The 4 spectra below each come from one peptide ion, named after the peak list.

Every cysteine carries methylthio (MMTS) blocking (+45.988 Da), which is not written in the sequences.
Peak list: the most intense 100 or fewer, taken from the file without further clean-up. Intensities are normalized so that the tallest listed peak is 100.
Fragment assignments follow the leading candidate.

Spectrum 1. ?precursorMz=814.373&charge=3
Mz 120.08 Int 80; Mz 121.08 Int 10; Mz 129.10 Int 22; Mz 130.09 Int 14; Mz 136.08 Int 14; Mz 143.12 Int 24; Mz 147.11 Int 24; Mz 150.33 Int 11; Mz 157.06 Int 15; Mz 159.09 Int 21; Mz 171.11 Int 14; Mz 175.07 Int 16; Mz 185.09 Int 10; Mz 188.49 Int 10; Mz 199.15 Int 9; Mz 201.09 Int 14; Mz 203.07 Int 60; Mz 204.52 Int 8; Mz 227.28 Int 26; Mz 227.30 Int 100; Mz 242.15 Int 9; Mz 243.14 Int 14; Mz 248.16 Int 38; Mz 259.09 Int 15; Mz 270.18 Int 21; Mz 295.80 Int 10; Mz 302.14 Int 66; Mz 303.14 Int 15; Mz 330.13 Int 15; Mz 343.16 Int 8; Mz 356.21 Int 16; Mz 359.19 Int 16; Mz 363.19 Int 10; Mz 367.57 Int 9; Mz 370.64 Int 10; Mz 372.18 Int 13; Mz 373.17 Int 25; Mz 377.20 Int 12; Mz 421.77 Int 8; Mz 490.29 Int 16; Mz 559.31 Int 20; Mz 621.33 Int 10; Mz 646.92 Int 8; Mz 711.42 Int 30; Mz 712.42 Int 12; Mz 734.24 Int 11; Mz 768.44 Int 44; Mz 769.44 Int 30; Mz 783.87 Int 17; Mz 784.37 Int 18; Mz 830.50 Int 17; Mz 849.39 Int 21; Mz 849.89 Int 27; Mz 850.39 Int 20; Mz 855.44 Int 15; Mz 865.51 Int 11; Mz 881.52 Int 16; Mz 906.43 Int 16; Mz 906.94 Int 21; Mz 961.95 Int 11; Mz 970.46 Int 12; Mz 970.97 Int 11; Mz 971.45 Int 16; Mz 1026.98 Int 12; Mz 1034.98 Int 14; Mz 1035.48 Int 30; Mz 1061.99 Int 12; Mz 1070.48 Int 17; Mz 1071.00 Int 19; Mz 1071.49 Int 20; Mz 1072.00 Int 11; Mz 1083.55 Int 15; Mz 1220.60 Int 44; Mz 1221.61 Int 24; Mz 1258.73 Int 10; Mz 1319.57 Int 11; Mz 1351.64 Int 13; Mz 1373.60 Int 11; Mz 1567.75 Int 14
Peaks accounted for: 147.11 is y_1 +K; 248.16 is y_2 +T; 377.20 is y_3 +E; 490.29 is y_4 +L; 621.33 is y_5 +M; 855.44 is y_7 +SF; 1083.55 is y_9 +DL; 1220.60 is y_10 +H; 1351.64 is y_11 +M; 783.87 is y_13²⁺ +SQ; 849.39 is y_14²⁺ +M; 970.46 is y_16²⁺ +EL; 1034.98 is y_17²⁺ +E; 1070.48 is y_18²⁺ +A; 203.07 is b_2 +SD; 302.14 is b_3 +V; 373.17 is b_4 +A; 129.10 is y_1-H2O; 130.09 is y_1-NH3; 359.19 is y_3-H2O; 961.95 is y_16-NH3²⁺; 1061.99 is y_18-NH3²⁺; 175.07 is a_2; 143.12 is int VA-CO; 171.11 is int VA; 201.09 is int AE; 243.14 is int EL; 259.09 is int EE; 330.13 is int AEE; 372.18 is int EEL; 120.08 is immonium F; 121.08 is immonium F 13C; 303.14 is b_3 13C; 784.37 is y_13²⁺ 13C; 849.89 is y_14²⁺ 13C; 850.39 is y_14²⁺ 13C2; 1035.48 is y_17²⁺ 13C; 1221.61 is y_10 13C
Peptide call: SDVAEELMSQMHDLSFMLETK
How sure: 99%
Could also be: nothing close
Chemical formula: C103H165N25O37S3
Calculated mass: 2440.0960 Da
Order taken from the database: S1-D2, E6-L7, S9-Q10, D13-L14, S15-F16

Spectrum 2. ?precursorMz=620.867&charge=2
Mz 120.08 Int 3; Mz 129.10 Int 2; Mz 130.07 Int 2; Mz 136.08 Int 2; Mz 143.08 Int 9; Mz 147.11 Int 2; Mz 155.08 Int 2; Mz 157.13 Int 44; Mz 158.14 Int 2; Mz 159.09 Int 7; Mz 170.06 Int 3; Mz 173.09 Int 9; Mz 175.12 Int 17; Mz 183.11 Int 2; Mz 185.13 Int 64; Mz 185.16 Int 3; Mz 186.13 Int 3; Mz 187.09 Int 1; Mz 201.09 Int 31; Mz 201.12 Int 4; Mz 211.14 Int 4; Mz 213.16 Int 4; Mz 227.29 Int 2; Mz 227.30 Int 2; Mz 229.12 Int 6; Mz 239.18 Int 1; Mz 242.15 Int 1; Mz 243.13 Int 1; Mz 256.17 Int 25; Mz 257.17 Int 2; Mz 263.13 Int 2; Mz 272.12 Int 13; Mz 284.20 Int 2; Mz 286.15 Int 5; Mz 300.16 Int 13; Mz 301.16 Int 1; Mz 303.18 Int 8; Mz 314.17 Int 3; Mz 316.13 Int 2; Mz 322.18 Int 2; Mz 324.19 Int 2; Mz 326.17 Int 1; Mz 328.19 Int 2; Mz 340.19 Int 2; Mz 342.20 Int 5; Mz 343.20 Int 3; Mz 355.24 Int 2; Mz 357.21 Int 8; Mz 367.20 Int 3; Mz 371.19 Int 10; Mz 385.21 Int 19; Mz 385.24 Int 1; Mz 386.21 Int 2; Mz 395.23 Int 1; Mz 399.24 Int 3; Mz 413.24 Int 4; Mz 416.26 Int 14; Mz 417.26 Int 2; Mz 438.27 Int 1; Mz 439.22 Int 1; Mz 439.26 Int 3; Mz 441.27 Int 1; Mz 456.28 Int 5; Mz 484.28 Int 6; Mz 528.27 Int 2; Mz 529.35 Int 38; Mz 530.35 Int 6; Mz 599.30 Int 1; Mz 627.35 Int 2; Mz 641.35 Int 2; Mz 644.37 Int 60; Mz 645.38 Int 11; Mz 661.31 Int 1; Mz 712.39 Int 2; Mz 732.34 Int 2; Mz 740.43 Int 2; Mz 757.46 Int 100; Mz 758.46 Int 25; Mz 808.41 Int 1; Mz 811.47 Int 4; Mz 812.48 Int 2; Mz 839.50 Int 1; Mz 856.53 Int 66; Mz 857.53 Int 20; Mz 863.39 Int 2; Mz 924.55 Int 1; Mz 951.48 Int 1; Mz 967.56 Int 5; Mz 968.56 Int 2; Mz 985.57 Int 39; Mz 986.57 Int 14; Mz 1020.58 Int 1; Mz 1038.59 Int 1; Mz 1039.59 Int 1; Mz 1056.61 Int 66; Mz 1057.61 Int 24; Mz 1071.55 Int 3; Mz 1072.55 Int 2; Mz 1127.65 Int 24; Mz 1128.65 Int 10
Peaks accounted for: 175.12 is y_1 +R; 303.18 is y_2 +Q; 416.26 is y_3 +I; 529.35 is y_4 +I; 644.37 is y_5 +D; 757.46 is y_6 +L; 856.53 is y_7 +V; 985.57 is y_8 +E; 1056.61 is y_9 +A; 1127.65 is y_10 +A; 185.13 is b_2 +LA; 256.17 is b_3 +A; 385.21 is b_4 +E; 484.28 is b_5 +V; 712.39 is b_7 +LD; 286.15 is y_2-NH3; 399.24 is y_3-NH3; 627.35 is y_5-NH3; 740.43 is y_6-NH3; 839.50 is y_7-NH3; 967.56 is y_8-H2O; 1038.59 is y_9-H2O; 1039.59 is y_9-NH3; 367.20 is b_4-H2O; 157.13 is a_2; 357.21 is a_4; 456.28 is a_5; 143.08 is int AA; 173.09 is int AE-CO; 185.16 is int VL-CO; 201.09 is int AE; 201.12 is int EV-CO; 213.16 is int VL; 229.12 is int EV; 242.15 is int IQ; 272.12 is int AAE; 300.16 is int AEV; 324.19 is int EVL-H2O; 328.19 is int VLD; 342.20 is int EVL; 355.24 is int IIQ; 371.19 is int AAEV; 413.24 is int AEVL; 441.27 is int VLDI; 158.14 is a_2 13C; 186.13 is b_2 13C; 257.17 is b_3 13C; 301.16 is int AEV 13C; 386.21 is b_4 13C; 417.26 is y_3 13C; 530.35 is y_4 13C; 645.38 is y_5 13C; 758.46 is y_6 13C; 857.53 is y_7 13C; 968.56 is y_8-H2O 13C; 986.57 is y_8 13C; 1057.61 is y_9 13C; 1128.65 is y_10 13C
Peptide call: LAAEVLDIIQR
How sure: 99%
Could also be: nothing close
Chemical formula: C55H97N15O17
Calculated mass: 1239.7187 Da
Order taken from the database: none

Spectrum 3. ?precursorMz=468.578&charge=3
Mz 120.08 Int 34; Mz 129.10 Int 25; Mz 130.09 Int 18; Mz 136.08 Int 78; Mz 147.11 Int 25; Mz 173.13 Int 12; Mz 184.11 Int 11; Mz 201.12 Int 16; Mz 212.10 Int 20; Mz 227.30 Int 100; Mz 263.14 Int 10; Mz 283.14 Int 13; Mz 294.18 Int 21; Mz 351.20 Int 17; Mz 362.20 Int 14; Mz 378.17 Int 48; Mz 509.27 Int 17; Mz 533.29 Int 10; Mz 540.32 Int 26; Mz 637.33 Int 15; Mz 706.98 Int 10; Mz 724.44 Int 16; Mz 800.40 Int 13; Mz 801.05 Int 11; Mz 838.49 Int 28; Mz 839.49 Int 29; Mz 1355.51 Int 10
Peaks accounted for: 147.11 is y_1 +K; 362.20 is y_3 +SQ; 509.27 is y_4 +F; 637.33 is y_5 +Q; 800.40 is y_6 +Y; 263.14 is b_2 +VY; 378.17 is b_3 +D; 129.10 is y_1-H2O; 130.09 is y_1-NH3; 120.08 is immonium F; 136.08 is immonium Y
Peptide call: VYDLIYQFSQK
How sure: 99%
Could also be: nothing close
Chemical formula: C67H98N14O19
Calculated mass: 1402.7133 Da
Source protein: MLP-like protein 329 (MLP329, Q9ZVF2)
Order taken from the database: V1-Y2, S9-Q10

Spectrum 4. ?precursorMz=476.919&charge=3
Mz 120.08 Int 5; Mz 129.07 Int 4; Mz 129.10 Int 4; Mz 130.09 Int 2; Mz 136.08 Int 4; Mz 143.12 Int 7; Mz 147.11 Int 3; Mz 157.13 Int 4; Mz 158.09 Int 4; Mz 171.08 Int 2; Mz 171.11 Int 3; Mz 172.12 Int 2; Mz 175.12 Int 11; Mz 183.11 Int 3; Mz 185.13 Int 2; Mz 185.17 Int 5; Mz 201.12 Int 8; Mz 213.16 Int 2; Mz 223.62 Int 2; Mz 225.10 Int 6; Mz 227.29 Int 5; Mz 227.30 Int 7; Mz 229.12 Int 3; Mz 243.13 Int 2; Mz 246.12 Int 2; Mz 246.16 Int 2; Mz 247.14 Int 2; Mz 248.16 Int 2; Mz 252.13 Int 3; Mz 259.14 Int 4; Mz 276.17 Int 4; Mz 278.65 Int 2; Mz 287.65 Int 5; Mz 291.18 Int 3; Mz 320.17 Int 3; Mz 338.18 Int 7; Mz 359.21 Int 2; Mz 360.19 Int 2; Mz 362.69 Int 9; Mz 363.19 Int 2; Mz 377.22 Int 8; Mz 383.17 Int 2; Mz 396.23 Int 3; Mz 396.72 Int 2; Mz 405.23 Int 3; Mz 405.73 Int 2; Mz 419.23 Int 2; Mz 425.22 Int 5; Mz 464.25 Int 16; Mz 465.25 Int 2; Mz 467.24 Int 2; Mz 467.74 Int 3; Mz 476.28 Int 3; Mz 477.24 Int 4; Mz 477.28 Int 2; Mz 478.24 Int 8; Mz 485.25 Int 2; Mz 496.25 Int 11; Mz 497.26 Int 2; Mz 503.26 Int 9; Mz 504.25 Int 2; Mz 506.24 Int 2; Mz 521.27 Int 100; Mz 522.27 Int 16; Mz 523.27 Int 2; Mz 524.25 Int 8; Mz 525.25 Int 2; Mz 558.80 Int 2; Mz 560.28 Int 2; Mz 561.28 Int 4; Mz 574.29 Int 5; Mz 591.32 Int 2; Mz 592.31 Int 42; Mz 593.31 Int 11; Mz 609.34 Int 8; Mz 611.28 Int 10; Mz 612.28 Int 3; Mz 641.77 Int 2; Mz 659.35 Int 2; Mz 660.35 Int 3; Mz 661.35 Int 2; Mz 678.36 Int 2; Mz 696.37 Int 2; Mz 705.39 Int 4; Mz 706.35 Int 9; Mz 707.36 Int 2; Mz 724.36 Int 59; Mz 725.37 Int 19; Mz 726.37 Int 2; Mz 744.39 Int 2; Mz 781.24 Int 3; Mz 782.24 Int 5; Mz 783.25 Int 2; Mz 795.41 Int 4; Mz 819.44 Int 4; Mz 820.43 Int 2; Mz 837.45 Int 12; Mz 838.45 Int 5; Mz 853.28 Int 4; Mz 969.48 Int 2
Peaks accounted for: 175.12 is y_1 +R; 276.17 is y_2 +T; 377.22 is y_3 +T; 464.25 is y_4 +S; 521.27 is y_5 +G; 592.31 is y_6 +A; 705.39 is y_7 +L; 820.43 is y_8 +D; 201.12 is b_2 +LS; 338.18 is b_3 +H; 425.22 is b_4 +S; 496.25 is b_5 +A; 609.34 is b_6 +L; 724.36 is b_7 +D; 362.69 is b_7²⁺; 837.45 is b_8 +L; 419.23 is b_8²⁺; 158.09 is y_1-NH3; 259.14 is y_2-NH3; 359.21 is y_3-H2O; 360.19 is y_3-NH3; 223.62 is y_4-H2O²⁺; 503.26 is y_5-H2O; 504.25 is y_5-NH3; 252.13 is y_5-H2O²⁺; 574.29 is y_6-H2O; 287.65 is y_6-H2O²⁺; 183.11 is b_2-H2O; 320.17 is b_3-H2O; 591.32 is b_6-H2O; 706.35 is b_7-H2O; 819.44 is b_8-H2O; 696.37 is a_7; 129.07 is int AG; 157.13 is int AL-CO; 185.13 is int AL; 225.10 is int SH; 229.12 is int LD; 383.17 is int SHSA; 363.19 is b_7²⁺ 13C; 465.25 is y_4 13C; 497.26 is b_5 13C; 522.27 is y_5 13C; 523.27 is y_5 13C2; 593.31 is y_6 13C; 707.36 is b_7-H2O 13C; 725.37 is b_7 13C; 726.37 is b_7 13C2; 838.45 is b_8 13C
Peptide call: LSHSALDLAGSTTR
How sure: 99%
Could also be: nothing close
Chemical formula: C59H101N19O22
Calculated mass: 1427.7369 Da
Order taken from the database: L1-S2

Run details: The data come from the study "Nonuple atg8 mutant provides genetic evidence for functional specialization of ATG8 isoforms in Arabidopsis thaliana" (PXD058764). The sample was taken from Arabidopsis thaliana. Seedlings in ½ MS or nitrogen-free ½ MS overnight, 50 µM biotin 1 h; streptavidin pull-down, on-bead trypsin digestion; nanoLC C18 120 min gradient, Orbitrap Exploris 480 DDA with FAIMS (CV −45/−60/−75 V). For digestion, trypsin was used. The measurements used Orbitrap Exploris 480 as the mass spectrometer and HCD for fragmentation.